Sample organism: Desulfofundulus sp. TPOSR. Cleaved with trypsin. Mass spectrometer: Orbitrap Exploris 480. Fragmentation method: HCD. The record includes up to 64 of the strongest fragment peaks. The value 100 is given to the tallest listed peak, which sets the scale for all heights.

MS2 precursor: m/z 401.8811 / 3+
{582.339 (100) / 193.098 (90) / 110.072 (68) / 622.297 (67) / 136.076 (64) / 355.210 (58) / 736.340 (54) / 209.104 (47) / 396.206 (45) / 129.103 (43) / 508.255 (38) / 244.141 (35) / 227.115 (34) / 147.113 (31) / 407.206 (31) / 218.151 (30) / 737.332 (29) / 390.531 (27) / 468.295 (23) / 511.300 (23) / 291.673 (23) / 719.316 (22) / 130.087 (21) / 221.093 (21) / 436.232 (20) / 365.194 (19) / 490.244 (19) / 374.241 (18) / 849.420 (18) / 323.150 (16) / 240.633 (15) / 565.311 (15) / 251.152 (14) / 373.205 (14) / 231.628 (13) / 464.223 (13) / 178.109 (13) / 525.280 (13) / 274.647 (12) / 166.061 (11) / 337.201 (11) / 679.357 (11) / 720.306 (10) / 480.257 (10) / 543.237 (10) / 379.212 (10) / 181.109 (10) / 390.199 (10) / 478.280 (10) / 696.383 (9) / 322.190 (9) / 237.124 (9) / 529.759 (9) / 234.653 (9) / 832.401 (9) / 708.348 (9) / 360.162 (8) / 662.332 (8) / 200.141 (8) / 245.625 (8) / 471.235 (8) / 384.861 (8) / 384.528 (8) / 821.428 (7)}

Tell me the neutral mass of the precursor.
The neutral mass is 1202.621 Da, from (m/z − 1.00728) × 3.

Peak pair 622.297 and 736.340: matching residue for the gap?
The distance between the peaks is 114.043, which fits the residue mass of asparagine (N), 114.043.

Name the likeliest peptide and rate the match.
SRYTNNLHAK (confident, 99%)

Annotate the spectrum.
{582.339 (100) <y5> / 193.098 (90) <unknown> / 110.072 (68) <Imm-H> / 622.297 (67) <b5> / 136.076 (64) <Imm-Y> / 355.210 (58) <y3> / 736.340 (54) <b6> / 209.104 (47) <internal HA> / 396.206 (45) <parent-NH3³⁺> / 129.103 (43) <y1-H2O> / 508.255 (38) <b4> / 244.141 (35) <b2> / 227.115 (34) <b2-NH3> / 147.113 (31) <y1> / 407.206 (31) <b3> / 218.151 (30) <y2> / 737.332 (29) <unknown> / 390.531 (27) <unknown> / 468.295 (23) <y4> / 511.300 (23) <unknown> / 291.673 (23) <y5²⁺> / 719.316 (22) <b6-NH3> / 130.087 (21) <y1-NH3> / 221.093 (21) <unknown> / 436.232 (20) <internal NLHA> / 365.194 (19) <internal NLH> / 490.244 (19) <b4-H2O> / 374.241 (18) <unknown> / 849.420 (18) <b7> / 323.150 (16) <unknown> / 240.633 (15) <unknown> / 565.311 (15) <y5-NH3> / 251.152 (14) <internal LH> / 373.205 (14) <unknown> / 231.628 (13) <unknown> / 464.223 (13) <unknown> / 178.109 (13) <y3²⁺> / 525.280 (13) <unknown> / 274.647 (12) <unknown> / 166.061 (11) <unknown> / 337.201 (11) <y3-H2O> / 679.357 (11) <y6-NH3> / 720.306 (10) <unknown> / 480.257 (10) <a4> / 543.237 (10) <unknown> / 379.212 (10) <a3> / 181.109 (10) <internal HA-CO> / 390.199 (10) <unknown> / 478.280 (10) <unknown> / 696.383 (9) <y6> / 322.190 (9) <internal LHA> / 237.124 (9) <unknown> / 529.759 (9) <unknown> / 234.653 (9) <y4²⁺> / 832.401 (9) <b7-NH3> / 708.348 (9) <a6> / 360.162 (8) <b6-NH3²⁺> / 662.332 (8) <unknown> / 200.141 (8) <y2-H2O> / 245.625 (8) <b4-H2O²⁺> / 471.235 (8) <unknown> / 384.861 (8) <unknown> / 384.528 (8) <unknown> / 821.428 (7) <a7>}

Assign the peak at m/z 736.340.
m/z 736.340 is b6: the first 6 residues (SRYTNN), charge 1+.

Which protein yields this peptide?
Rubredoxin-like domain-containing protein (SAMN02745219_03240, A0A1M6LTJ8, Desulfofundulus thermosubterraneus), residues 45 to 54.

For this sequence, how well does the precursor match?
The calculated value is m/z 401.8791, and the resulting error is +4.9 ppm.